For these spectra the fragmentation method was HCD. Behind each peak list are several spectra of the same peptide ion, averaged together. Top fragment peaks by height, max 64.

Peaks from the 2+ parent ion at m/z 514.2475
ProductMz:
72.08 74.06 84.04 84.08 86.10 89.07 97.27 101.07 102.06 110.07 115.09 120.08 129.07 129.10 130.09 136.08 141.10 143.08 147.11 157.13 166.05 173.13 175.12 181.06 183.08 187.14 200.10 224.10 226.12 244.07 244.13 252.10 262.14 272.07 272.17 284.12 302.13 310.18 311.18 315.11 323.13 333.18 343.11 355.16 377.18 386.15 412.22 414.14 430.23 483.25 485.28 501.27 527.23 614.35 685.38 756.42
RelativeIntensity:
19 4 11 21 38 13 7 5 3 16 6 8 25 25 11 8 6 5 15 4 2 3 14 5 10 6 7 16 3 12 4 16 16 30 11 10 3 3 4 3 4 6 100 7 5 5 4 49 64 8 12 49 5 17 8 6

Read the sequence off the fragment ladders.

The precursor appears at m/z 514.2475 with charge 2+; its neutral mass is 1026.480 Da.

y series, read from the C-terminus, beginning at water plus a proton (19.018):
y1 147.11: +128.09 = K
y2 262.14: +115.03 = D
y3 333.18: +71.04 = A
y4 430.23: +97.05 = P
y5 501.27: +71.04 = A
y6 614.35: +113.08 = L/I
y7 685.38: +71.03 = A
y8 756.42: +71.04 = A
MH+ minus the last y ion: 271.07 = an open gap

Stepping through the b ions from the N-terminus, beginning from a proton (1.007):
b ion 272.07: +271.06 = an open gap
b ion 343.11: +71.04 = A
b ion 414.14: +71.03 = A
b ion 527.23: +113.09 = L/I

What the steps support is <gap 271.06>AALAPADK; they leave the rest open. L is written for L/I.

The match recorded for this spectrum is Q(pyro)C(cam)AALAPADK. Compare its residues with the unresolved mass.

Q(pyro)C(cam) accounts for the 271.06 gap (calc. 271.063).
Calculated mass 1026.480 Da; observed 1026.480 Da.

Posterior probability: 99%
Fragment assignments:
  84.04 a1
  84.08 immonium K-NH3
  86.10 immonium L/I
  115.09 int(AA-CO)
  129.10 y1-H2O
  130.09 y1-NH3
  143.08 int(AA)
  147.11 y1
  244.07 a2
  244.13 y2-H2O
  262.14 y2
  272.07 b2
  284.12 int(PAD)
  315.11 a3
  333.18 y3
  343.11 b3
  355.16 int(APAD)
  386.15 a4
  412.22 y4-H2O
  414.14 b4
  430.23 y4
  483.25 y5-H2O
  501.27 y5
  527.23 b5
  614.35 y6
  685.38 y7
  756.42 y8